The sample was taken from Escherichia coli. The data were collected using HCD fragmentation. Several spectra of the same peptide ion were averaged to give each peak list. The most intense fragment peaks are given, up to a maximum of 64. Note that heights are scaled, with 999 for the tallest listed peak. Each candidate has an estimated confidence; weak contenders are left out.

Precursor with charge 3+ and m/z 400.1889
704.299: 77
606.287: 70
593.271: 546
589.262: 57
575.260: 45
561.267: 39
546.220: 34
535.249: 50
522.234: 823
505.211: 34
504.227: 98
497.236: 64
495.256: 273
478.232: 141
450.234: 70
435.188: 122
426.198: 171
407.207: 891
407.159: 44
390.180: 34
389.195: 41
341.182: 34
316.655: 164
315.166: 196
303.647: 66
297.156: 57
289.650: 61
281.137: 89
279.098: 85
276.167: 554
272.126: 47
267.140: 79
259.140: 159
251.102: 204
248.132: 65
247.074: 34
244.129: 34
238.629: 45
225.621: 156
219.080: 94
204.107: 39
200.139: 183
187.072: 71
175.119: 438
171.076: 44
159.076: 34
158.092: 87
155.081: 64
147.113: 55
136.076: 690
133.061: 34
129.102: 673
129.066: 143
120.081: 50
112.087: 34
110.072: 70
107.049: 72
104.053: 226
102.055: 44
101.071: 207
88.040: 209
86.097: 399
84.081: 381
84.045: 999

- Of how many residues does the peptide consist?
  A total of 10 residues.

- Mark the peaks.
  Q-NH3 immonium	84.045
y(3)	407.207
y(4)	522.234
Y immonium	136.076
y(2)	276.167
y(5)	593.271
y(1)	175.119
K-NH3 immonium	84.081
M immonium	104.053
D immonium	88.040
Q immonium	101.071
int DY-CO	251.102
b(3)	315.166
b(2)	200.139
y(2)-NH3	259.140
b(4)	478.232
y(4)-H2O	504.227
int DM-CO	219.080
int DY	279.098
y(6)-NH3	704.299
int AD	187.072
a(4)	450.234
b(5)	606.287
b(5)²⁺	303.647
b(3)-H2O	297.156
b(5)-NH3	589.262
int KDYQ	535.249
y(5)-H2O	575.260
int DYQ	407.159
y(3)-H2O	389.195
y(3)²⁺	204.107
y(3)-NH3	390.180
R-NH3 immonium	112.087
int KD	244.129
y(4)-NH3	505.211
int AD-CO	159.076
int DM	247.074

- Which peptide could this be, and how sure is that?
  AKDYQADMTR [0.99]

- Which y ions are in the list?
  y1, y2, y3, y4 and y5.

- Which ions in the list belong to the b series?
  b2, b3, b4 and b5.